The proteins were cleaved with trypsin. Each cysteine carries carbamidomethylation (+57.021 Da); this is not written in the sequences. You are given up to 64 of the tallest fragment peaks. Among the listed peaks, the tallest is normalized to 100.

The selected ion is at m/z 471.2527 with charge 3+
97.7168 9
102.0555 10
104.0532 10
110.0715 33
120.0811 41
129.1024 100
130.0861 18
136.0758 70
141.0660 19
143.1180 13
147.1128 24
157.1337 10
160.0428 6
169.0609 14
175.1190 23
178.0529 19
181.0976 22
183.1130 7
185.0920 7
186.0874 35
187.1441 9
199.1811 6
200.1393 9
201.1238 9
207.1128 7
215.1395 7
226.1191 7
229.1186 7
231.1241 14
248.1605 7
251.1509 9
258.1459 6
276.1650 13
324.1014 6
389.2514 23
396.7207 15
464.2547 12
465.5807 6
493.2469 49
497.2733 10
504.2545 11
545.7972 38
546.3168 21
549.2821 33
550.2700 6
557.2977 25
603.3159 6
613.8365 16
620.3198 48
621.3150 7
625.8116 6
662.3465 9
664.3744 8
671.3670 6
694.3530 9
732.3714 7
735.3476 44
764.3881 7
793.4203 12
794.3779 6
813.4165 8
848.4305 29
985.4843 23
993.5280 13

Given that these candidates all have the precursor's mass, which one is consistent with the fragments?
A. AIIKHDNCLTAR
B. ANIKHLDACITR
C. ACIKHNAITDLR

B; ANIKHLDACITR. b and y ion matches: 3 for A, 13 for B and 1 for C.

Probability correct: 0.99
Fragment annotation:
* 110.0715 = H immonium
* 169.0609 = b2-NH3
* 175.1190 = y1
* 186.0874 = b2
* 187.1441 = internal IT-CO
* 201.1238 = internal LD-CO
* 215.1395 = internal IT
* 229.1186 = internal LD
* 251.1509 = internal HL
* 276.1650 = y2
* 389.2514 = y3
* 396.7207 = b7++
* 465.5807 = parent-NH3+++
* 493.2469 = y8++
* 546.3168 = b5-H2O
* 549.2821 = y4
* 557.2977 = y9++
* 613.8365 = y10++
* 620.3198 = y5
* 662.3465 = y11-NH3++
* 735.3476 = y6
* 848.4305 = y7
* 985.4843 = y8